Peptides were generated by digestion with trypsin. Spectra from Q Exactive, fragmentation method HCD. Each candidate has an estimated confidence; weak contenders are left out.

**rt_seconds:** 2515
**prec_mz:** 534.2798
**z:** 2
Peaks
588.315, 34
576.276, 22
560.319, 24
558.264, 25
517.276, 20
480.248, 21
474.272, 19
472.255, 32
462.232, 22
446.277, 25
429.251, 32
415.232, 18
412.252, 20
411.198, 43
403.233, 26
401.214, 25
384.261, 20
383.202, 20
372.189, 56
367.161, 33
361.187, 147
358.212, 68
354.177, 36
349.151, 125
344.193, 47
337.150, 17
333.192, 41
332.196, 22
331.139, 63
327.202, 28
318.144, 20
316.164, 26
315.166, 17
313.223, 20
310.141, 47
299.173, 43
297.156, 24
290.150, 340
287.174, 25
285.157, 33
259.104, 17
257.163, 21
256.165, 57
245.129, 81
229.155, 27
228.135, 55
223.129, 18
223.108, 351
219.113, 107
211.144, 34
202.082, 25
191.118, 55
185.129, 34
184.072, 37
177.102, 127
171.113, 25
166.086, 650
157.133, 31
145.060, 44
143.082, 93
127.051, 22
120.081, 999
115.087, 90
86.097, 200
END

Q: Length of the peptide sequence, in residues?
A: It contains 12 residues.

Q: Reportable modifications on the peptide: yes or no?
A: No modifications to list.

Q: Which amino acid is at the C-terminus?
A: F = phenylalanine.

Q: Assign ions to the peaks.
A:
L/I immonium 86.097
a2 115.087
F immonium 120.081
int(GS-H2O) 127.051
b2 143.082
int(GS) 145.060
int(AL-CO) 157.133
y1 166.086
int(LG) 171.113
int(GSG-H2O) 184.072
int(AL) 185.129
int(AF-CO) 191.118
int(GSG) 202.082
int(AF) 219.113
y2 223.108
int(LGG) 228.135
int(GGLG) 285.157
b3 290.150
int(ALGG) 299.173
y3 310.141
int(GLGS) 315.166
int(FAL) 332.196
a4 333.192
y4-H2O 349.151
b4 361.187
y4 367.161
int(AFAL) 403.233
a5 446.277
y5-H2O 462.232
b5 474.272
y5 480.248
a7 560.319
y7-H2O 576.276
b7 588.315

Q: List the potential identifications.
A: {"AAFALGGLGSGF": "very strong, 99%"}

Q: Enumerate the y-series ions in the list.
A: y1, y2, y3, y4 and y5.